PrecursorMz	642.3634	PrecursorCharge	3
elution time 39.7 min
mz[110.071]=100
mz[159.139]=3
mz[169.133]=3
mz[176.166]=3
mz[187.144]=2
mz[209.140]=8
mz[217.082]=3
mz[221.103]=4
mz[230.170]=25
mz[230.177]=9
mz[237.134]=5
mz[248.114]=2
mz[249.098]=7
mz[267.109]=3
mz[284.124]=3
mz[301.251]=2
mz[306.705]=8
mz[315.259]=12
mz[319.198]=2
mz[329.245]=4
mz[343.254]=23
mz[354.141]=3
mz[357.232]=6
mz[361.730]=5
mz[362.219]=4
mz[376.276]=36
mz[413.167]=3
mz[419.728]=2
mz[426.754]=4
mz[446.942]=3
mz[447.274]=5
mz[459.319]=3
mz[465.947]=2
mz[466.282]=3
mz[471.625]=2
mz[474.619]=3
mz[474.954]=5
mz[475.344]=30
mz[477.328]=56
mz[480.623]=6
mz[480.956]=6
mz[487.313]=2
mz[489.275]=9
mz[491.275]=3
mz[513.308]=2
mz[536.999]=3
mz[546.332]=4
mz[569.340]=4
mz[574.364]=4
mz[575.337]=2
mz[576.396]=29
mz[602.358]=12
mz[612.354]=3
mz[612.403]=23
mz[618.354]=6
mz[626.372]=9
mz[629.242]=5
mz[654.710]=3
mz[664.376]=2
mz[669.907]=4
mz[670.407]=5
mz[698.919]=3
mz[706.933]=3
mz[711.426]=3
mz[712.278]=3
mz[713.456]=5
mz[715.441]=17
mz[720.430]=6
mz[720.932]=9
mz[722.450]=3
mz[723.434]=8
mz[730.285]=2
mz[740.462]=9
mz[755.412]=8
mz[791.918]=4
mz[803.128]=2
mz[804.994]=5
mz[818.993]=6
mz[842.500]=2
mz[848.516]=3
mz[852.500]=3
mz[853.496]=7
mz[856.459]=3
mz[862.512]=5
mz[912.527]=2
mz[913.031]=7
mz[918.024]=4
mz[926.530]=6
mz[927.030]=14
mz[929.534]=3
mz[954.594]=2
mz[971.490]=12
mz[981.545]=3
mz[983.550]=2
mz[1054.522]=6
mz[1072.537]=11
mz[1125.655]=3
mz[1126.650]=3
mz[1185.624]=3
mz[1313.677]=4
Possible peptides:
#1 (+229.16)-IPGEETDTIQHVK(+229.16) - 99%
Modifications: a TMT 6/10/11-plex tag on the N-terminus and a TMT 6/10/11-plex tag on K13
Chemical formula: C79[13C]8H143N19[15N]2O27
Error: +0.6 ppm
Backbone bonds with an ion: 10 of 12
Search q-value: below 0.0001
Source protein: Carnitine O-palmitoyltransferase 1, liver isoform (Cpt1a, P97742)
Protein positions: 317-329
Species: Mus musculus
Precursor neutral mass: 1924.068 Da
Fragment ions: Imm-H at 110.07; internal HV-28 at 209.14; internal TD at 217.08; cleaved tag at 230.17; internal HV at 237.13; internal PGE at 284.12; y3^2 at 306.71; a1 at 315.26; b1 at 343.25; y4-17^2 at 362.22; y1 at 376.28; internal PGEE at 413.17; y2 at 475.34; y3 at 612.40; b4 at 626.37; internal PGEETD at 629.24; y4-18 at 722.45; y4-17 at 723.43; y4 at 740.46; b5 at 755.41; y12^2 at 791.92; b6 at 856.46; y6 at 954.59; b7 at 971.49; b8-18 at 1054.52; b8 at 1072.54; b9 at 1185.62; b10 at 1313.68
Looks chimeric with: (+229.16)-VC(+57.02)LLHEK(+229.16)TPVSEHVTK(+229.16) [z=4] - y3 at 576.40; b3 at 602.36; y4 at 713.46; b4 at 715.44; b5 at 852.50; b6 at 981.55; y8 at 1125.66

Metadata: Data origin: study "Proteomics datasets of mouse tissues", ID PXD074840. The biological source of the sample is Mus musculus. Proteins were proteolysed with trypsin. Note that the data were acquired on Orbitrap Exploris 240 with HCD fragmentation.